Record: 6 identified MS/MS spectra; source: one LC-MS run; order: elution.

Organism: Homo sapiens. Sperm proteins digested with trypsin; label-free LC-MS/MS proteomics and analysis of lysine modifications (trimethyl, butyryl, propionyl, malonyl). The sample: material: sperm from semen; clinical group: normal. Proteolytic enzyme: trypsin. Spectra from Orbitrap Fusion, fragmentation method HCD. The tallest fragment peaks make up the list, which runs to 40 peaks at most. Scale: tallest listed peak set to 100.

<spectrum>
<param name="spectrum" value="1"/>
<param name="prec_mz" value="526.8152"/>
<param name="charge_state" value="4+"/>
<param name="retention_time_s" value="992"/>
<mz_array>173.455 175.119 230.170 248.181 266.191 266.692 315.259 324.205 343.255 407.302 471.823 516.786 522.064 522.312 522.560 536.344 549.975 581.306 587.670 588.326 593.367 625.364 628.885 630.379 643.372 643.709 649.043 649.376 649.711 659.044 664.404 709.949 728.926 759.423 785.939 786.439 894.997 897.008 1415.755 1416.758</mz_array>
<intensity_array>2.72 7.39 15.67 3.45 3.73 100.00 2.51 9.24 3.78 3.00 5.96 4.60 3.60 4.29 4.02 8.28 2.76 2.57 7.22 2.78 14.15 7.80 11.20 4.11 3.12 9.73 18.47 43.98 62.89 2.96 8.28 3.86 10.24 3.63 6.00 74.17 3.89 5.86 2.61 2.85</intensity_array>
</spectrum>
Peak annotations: y1 at 175.119 | y2^2 at 266.692 | y3^2 at 324.205 | y7^2 at 516.786 | y8^2 at 581.306 | y10^3 at 549.975 | y11^3 at 587.670 | b1 at 343.255 | b3^2 at 407.302 | b4^2 at 471.823 | b5^2 at 536.344 | b6^2 at 593.367 | b7^2 at 628.885 | b8^2 at 664.404 | b9^2 at 728.926 | b10^2 at 786.439 | b11^3 at 643.709 | y3-NH3 at 630.379 | y4-NH3 at 759.423 | a1 at 315.259 | prec-H2O^4 at 522.064 | prec-NH3^4 at 522.312 | tag ion at 230.170 | prec-NH3^4 M+1 at 522.560
Top hit: [TMT6plex]-IIK[TMT6plex]EENAAEDK[TMT6plex]R as its M+1 isotope
Reliability: 0.99
Not ruled out: -
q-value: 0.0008 | Order taken from the database: none

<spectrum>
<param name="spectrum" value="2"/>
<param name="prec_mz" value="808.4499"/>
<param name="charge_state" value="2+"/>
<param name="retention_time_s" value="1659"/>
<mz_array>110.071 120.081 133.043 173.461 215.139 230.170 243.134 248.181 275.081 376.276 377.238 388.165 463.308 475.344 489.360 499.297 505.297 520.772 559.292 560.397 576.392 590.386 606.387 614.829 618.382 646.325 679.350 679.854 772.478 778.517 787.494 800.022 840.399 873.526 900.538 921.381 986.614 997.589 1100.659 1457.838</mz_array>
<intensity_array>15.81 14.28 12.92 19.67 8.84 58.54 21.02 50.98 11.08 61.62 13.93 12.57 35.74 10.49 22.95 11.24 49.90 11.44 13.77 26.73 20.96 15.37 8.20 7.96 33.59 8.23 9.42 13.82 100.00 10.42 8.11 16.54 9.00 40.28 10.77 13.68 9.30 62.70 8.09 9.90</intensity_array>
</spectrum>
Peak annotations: y1 at 376.276 | y2 at 489.360 | y3 at 560.397 | y5 at 772.478 | y6 at 873.526 | y7 at 986.614 | y8 at 1100.659 | b2 at 243.134 | a2 at 215.139 | internal IC[Carbamidomethyl]N at 388.165 | immonium C(cam) at 133.043 | tag ion at 230.170
Top hit: LEIC[Carbamidomethyl]NLTPDALK[TMT6plex]
Reliability: 0.99
Not ruled out: -
Mass error: -0.1 ppm | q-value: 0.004 | Order taken from the database: L1-E2, I3-C4, P8-D9

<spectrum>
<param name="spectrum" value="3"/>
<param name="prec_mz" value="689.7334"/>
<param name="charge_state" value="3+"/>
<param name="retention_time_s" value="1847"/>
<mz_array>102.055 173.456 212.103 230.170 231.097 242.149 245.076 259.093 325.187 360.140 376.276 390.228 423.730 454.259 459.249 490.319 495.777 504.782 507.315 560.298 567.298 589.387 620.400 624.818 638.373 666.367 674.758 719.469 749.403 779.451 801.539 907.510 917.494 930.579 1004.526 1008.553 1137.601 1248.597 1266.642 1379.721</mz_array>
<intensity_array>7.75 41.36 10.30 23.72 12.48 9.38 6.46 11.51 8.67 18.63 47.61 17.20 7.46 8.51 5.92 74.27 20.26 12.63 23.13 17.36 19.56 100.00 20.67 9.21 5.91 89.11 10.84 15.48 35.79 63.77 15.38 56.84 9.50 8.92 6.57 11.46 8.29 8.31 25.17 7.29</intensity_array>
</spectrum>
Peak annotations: y1 at 376.276 | y2 at 490.319 | y3 at 589.387 | y5 at 801.539 | y6 at 930.579 | b3 at 567.298 | b4 at 666.367 | b5 at 779.451 | b6 at 907.510 | b7 at 1008.553 | b8 at 1137.601 | b9 at 1266.642 | b10 at 1379.721 | a4 at 638.373 | internal TE at 231.097 | internal LQ at 242.149 | internal EE at 259.093 | internal TEE at 360.140 | immonium E at 102.055 | tag ion at 230.170
Top hit: [TMT6plex]-SSYVLQTEELVVNK[TMT6plex]
Reliability: 0.99
Not ruled out: -
Mass error: +5.7 ppm | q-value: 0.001 | Peptide ends: one end was not made by the enzyme | Order taken from the database: S1-Y3

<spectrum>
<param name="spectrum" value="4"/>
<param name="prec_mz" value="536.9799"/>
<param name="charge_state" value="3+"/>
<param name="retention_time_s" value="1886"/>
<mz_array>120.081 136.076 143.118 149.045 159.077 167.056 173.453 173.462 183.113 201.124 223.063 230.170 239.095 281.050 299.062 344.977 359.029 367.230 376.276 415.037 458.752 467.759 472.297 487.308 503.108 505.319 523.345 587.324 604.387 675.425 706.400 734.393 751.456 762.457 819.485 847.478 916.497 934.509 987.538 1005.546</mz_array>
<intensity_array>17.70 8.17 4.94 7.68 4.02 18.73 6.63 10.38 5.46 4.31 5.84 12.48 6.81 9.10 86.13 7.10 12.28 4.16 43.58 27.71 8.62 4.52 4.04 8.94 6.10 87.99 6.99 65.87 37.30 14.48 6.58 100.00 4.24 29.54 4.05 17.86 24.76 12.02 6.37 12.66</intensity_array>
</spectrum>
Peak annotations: y1 at 376.276 | y2 at 505.319 | y3 at 604.387 | y4 at 675.425 | y5 at 762.457 | b2 at 472.297 | b3 at 587.324 | b4 at 734.393 | b5 at 847.478 | b6 at 934.509 | b7 at 1005.546 | y2-H2O at 487.308 | b6-H2O at 916.497 | b7-H2O at 987.538 | a4 at 706.400 | a5 at 819.485 | internal SA at 159.077 | internal IS-H2O at 183.113 | internal IS at 201.124 | immonium F at 120.081 | tag ion at 230.170
Top hit: [TMT6plex]-ELDFISAVEK[TMT6plex]
Reliability: 0.99
Not ruled out: -
Mass error: +0.2 ppm | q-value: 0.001 | Peptide ends: one end was not made by the enzyme | Order taken from the database: E1-L2

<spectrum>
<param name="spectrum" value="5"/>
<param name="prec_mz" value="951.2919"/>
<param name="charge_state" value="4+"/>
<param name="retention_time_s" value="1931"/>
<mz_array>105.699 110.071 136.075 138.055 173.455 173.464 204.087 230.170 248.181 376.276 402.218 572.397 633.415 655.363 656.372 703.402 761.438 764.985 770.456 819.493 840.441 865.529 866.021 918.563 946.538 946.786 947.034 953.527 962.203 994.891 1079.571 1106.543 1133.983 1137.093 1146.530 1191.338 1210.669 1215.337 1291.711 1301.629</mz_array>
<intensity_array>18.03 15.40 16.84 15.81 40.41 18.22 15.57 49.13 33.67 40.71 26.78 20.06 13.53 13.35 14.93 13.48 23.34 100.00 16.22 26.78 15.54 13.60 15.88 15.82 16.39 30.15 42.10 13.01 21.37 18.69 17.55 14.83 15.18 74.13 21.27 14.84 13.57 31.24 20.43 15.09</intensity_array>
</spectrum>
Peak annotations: y1 at 376.276 | y4 at 633.415 | y5 at 819.493 | y6 at 918.563 | y10^2 at 764.985 | y12^2 at 866.021 | y25^3 at 1133.983 | b2 at 402.218 | b5 at 655.363 | b7 at 840.441 | b8 at 953.527 | b17^2 at 1137.093 | b22^3 at 994.891 | prec-H2O^4 at 946.538 | prec-NH3^4 at 946.786 | tag ion at 230.170 | b5 M+1 at 656.372 | prec-NH3^4 M+1 at 947.034
Top hit: [TMT6plex]-GDGPVQGIINFEQK[TMT6plex]ESN[Deamidated]GPVK[TMT6plex]VWGSIK[TMT6plex] as its M+1 isotope
Reliability: 0.85
Not ruled out: something unlisted [0.15]
Order taken from the database: G1-D2, G3-V5, Q6-G7, I9-E15, S16-N17, G18-K21, G24-I26

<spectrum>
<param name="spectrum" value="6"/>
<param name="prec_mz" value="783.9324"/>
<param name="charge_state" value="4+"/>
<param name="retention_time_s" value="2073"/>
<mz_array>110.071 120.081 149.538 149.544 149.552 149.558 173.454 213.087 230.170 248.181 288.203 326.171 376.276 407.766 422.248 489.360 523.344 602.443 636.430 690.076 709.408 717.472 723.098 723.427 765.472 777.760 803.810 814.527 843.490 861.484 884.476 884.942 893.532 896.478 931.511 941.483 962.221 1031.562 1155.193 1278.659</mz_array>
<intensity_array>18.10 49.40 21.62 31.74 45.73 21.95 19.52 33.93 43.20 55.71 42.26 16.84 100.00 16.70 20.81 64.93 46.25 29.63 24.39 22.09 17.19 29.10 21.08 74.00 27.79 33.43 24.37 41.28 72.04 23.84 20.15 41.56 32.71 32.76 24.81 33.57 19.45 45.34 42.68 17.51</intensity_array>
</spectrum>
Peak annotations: y1 at 376.276 | y2 at 489.360 | y3 at 602.443 | y4 at 717.472 | y5 at 814.527 | y5^2 at 407.766 | b6 at 884.476 | b13^2 at 884.942 | b14^2 at 941.483 | internal LPD at 326.171 | immonium H at 110.071 | immonium F at 120.081 | tag ion at 230.170
Top hit: [TMT6plex]-PLPDTMFC[Carbamidomethyl]AQQIHIPPELPDILK[TMT6plex] as its M+1 isotope
Reliability: 0.90
Not ruled out: -
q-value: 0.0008 | Order taken from the database: P1-M6, F7-H13, P15-L18